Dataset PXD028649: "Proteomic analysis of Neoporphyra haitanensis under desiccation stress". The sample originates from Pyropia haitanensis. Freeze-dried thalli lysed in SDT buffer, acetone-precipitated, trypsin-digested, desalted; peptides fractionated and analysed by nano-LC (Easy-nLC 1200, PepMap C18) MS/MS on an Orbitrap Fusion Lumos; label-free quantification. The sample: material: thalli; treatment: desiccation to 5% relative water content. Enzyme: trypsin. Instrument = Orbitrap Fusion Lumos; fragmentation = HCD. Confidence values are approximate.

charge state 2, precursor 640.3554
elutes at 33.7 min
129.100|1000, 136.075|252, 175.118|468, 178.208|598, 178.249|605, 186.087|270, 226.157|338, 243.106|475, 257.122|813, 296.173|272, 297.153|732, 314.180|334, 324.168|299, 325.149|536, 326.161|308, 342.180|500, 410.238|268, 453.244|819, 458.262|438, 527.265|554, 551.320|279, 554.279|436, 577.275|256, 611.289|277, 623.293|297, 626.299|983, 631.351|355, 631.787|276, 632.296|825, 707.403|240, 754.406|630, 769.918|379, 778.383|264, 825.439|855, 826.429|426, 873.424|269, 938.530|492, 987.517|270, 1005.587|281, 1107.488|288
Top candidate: QGGVIASITPVHT
Confidence: secure
Mods: none
Formula: C56H94N16O18
Error: +2.4 ppm
Matched intensity: 36%
Backbone bonds with an ion: 7 of 12
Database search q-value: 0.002
Neutral mass: 1278.696 Da
Order taken from the database: Q1-G2, S7-T9, P10-V11, H12-T13
Fragment assignments:
129.100|1000 "none", 136.075|252 "none", 175.118|468 "none", 178.208|598 "none", 178.249|605 "none", 186.087|270 "b2", 226.157|338 "none", 243.106|475 "b3", 257.122|813 "y2", 296.173|272 "none", 297.153|732 "none", 314.180|334 "a4", 324.168|299 "b4-H2O", 325.149|536 "b4-NH3", 326.161|308 "none", 342.180|500 "b4", 410.238|268 "none", 453.244|819 "y4", 458.262|438 "none", 527.265|554 "none", 551.320|279 "none", 554.279|436 "none", 577.275|256 "none", 611.289|277 "none", 623.293|297 "none", 626.299|983 "none", 631.351|355 "precursor-H2O++", 631.787|276 "none", 632.296|825 "none", 707.403|240 "none", 754.406|630 "y7", 769.918|379 "none", 778.383|264 "none", 825.439|855 "y8", 826.429|426 "none", 873.424|269 "none", 938.530|492 "y9", 987.517|270 "none", 1005.587|281 "b11-H2O", 1107.488|288 "none"